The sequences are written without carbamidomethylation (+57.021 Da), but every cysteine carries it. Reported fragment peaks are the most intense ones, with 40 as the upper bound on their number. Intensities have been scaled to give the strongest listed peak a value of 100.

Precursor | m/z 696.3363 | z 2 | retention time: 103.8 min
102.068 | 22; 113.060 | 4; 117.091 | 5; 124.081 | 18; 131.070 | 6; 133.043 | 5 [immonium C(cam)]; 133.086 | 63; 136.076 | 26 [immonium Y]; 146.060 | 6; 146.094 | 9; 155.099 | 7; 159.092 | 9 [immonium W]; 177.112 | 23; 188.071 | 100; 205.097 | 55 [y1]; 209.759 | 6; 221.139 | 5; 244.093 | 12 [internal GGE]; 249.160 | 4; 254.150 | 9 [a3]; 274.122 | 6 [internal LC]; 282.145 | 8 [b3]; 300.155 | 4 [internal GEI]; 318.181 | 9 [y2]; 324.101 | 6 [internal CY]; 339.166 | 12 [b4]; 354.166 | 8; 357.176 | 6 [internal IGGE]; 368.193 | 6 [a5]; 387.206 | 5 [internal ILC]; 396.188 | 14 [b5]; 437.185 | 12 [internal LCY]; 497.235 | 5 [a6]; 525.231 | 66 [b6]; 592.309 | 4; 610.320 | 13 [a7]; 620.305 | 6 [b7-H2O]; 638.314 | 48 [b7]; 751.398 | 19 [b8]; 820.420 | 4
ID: [Gln->pyro-Glu]-QGIGGEILCYIW
Estimated probability: 0.99
Mods: cyclisation to pyroglutamate on the N-terminus
Calculated monoisotopic mass: 1390.6591 Da
Matched intensity: 55%
From protein: Small ribosomal subunit protein uS8 (rpsH, P73307)
Observed mass: 1390.658 Da
Stretches of unproven order: Q1-I3, C9-Y10

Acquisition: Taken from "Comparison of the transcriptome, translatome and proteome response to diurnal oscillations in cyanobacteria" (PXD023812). Organism(s): Synechocystis sp. PCC 6803 substr. GT-I. Experimental condition: strain: PCC 6803 substrain GT-I; material: cells; medium: BG-11; setting: turbidostat photobioreactor, artificial day-night light regime, 7% CO2. Digestion of the proteins employed trypsin. Acquisition details: instrument Q Exactive HF, fragmentation HCD.